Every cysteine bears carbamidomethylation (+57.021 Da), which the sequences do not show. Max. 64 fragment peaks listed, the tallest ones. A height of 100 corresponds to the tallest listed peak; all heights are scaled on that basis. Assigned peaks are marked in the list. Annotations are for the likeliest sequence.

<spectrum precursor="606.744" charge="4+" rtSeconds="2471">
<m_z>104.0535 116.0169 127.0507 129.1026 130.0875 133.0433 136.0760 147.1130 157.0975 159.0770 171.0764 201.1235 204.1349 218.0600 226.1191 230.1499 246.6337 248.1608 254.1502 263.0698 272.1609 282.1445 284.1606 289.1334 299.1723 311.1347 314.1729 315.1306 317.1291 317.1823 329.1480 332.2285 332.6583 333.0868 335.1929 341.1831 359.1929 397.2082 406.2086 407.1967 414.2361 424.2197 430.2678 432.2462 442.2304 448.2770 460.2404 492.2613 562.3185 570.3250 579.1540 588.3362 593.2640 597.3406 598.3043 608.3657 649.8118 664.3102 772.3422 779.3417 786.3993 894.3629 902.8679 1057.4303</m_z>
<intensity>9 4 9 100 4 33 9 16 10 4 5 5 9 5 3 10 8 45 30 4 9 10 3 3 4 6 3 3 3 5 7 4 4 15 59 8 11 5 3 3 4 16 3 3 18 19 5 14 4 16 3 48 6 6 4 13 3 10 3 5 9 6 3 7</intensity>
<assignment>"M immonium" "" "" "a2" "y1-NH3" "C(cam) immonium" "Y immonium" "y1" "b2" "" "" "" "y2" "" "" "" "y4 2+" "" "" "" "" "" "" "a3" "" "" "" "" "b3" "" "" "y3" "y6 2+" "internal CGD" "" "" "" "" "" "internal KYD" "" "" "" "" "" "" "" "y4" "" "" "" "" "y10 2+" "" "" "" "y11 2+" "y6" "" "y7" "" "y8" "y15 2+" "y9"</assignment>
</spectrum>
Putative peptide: GVCGDMDM(ox)DEIKYDDGN(deam)CKGK (moderate); else GVCGDM(ox)DMDEIKYDDGN(deam)CKGK (very low)
The peaks do not settle the modification site.

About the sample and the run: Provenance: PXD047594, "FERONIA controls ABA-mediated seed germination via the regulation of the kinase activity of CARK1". The material is from Arabidopsis thaliana. The proteins underwent trypsin digestion. The instrument was Q Exactive HF, and the fragmentation method was HCD.